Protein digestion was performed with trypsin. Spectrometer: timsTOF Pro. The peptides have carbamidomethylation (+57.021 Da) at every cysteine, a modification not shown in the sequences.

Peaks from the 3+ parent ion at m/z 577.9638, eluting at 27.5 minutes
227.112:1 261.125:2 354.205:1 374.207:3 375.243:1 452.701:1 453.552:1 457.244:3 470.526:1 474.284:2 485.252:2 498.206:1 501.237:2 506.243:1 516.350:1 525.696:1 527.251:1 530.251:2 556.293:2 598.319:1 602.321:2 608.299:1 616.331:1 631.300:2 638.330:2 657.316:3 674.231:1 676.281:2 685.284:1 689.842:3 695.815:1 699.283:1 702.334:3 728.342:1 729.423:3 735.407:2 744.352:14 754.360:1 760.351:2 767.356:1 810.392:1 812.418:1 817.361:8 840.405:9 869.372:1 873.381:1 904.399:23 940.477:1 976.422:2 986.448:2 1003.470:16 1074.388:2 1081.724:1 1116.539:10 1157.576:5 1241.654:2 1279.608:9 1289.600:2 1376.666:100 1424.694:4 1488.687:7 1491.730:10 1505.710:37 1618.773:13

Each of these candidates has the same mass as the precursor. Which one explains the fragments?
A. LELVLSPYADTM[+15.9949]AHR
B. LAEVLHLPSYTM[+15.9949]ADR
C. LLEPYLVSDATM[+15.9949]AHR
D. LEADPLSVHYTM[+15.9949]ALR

C = LLEPYLVSDATM[+15.9949]AHR.

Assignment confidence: secure, 99%
Peak identities: {"y4": 530.251, "y5": 631.300, "y6": 702.334, "y7": 817.361, "y8": 904.399, "y8 2+": 452.701, "y9": 1003.470, "y10": 1116.539, "y11": 1279.608, "y12": 1376.666, "y13": 1505.710, "y14": 1618.773, "b5": 616.331, "b6": 729.423, "y9-NH3": 986.448, "y13-NH3": 1488.687, "y13-H2O 2+": 744.352, "b5-H2O": 598.319, "PY internal": 261.125, "PYL internal": 374.207}